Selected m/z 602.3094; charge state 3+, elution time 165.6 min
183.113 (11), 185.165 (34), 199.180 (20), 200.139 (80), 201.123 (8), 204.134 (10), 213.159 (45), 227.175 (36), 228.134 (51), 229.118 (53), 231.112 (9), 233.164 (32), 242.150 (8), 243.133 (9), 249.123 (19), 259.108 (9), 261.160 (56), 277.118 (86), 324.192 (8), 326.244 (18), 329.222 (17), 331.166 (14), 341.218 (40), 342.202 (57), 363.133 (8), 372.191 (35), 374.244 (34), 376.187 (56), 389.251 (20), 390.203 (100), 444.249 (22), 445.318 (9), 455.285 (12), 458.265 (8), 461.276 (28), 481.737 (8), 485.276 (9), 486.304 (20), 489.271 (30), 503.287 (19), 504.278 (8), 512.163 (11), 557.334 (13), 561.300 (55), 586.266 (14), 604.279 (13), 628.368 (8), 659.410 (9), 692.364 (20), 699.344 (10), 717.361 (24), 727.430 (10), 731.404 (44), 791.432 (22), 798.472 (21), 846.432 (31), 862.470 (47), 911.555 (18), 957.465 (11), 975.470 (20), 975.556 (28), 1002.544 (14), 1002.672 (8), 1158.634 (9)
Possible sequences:
1. SAM(ox)GIGALLEDGLGDTIR 0.99
Chemical formula: C75H129N21O28S
Calculated mass: 1803.9037 Da
Explained intensity: 16%
Cleavages seen: 9 of 17
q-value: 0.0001
Protein match: 4-hydroxy-3-methylbut-2-en-1-yl diphosphate synthase (flavodoxin) (ispG, Q8KG23)
Residues the ladder does not order: S1-G4, I5-A7, G12-L13, T16-R18
Annotation:
561.300: y5+
731.404: y7+
846.432: y8+
717.361: b8+
975.470: y9+
389.251: y3+
586.266: b7-H2O+
604.279: b7+
957.465: y9-H2O+
699.344: b8-H2O+
363.133: b4+
504.278: y4+
Probably co-isolated: NLLAVADM(ox)LVK, charge 2, m/z 601.84; its peaks: b2+ 228.134, b3+ 341.218, y6+ 692.364, y7+ 791.432, y8+ 862.470, y9+ 975.556

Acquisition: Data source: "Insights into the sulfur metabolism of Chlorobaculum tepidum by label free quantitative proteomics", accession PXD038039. The sample material stems from Chlorobaculum tepidum TLS. Recorded for this sample: material: whole cell lysate; time: 40 hours post incubation. Cleavage enzyme: trypsin. MS2 fragmentation method: HCD.